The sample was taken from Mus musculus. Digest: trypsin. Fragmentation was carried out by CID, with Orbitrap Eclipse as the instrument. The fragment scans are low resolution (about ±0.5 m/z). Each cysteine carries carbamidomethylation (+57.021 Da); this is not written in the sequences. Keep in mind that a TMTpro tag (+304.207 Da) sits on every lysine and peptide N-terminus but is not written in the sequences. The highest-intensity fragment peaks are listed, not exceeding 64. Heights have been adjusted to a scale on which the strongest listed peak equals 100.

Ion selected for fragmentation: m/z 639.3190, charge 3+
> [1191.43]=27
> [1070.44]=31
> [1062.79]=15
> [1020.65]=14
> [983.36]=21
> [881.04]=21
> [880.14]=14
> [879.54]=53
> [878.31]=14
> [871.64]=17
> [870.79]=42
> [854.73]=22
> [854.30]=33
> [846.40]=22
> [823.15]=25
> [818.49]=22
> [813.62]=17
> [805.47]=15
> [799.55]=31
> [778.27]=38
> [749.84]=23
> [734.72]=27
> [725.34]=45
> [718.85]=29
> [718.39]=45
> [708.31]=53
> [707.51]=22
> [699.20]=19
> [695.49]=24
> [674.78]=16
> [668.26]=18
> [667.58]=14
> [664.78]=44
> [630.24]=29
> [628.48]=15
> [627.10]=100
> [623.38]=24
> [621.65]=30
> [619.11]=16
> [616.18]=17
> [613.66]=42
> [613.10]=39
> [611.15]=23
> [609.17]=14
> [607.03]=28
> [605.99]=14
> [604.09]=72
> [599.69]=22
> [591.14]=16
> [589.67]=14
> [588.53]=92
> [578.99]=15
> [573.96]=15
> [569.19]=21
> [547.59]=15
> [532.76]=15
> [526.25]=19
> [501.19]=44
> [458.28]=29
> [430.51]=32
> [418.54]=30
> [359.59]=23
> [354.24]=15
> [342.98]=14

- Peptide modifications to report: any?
  No, none.

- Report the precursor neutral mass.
  1914.935 Da, calculated as (m/z − 1.00728) × 3.

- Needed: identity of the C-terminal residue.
  Arginine [R].

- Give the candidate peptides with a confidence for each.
  LNGEQSEEHSASAPR
How sure: 99%

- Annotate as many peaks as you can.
  y4+	430.51
y5+	501.19
y6+	588.53
y6+ isotope	589.67
y11++	599.69
b9++ or y12++	664.78
b10++	708.31
b4+	718.39
y7+	725.34
y14++	749.84
a5+	818.49
b13++	823.15
b5+	846.40
y8+	854.30
y9+	983.36
y10+	1070.44
b8+	1191.43

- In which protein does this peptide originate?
  Pogo transposable element with ZNF domain (Pogz, Q8BZH4), residues 1355 to 1369.

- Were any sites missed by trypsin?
  It has none.

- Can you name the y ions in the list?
  y4, y5, y6, y7, y8, y9, y10, y11 and y14.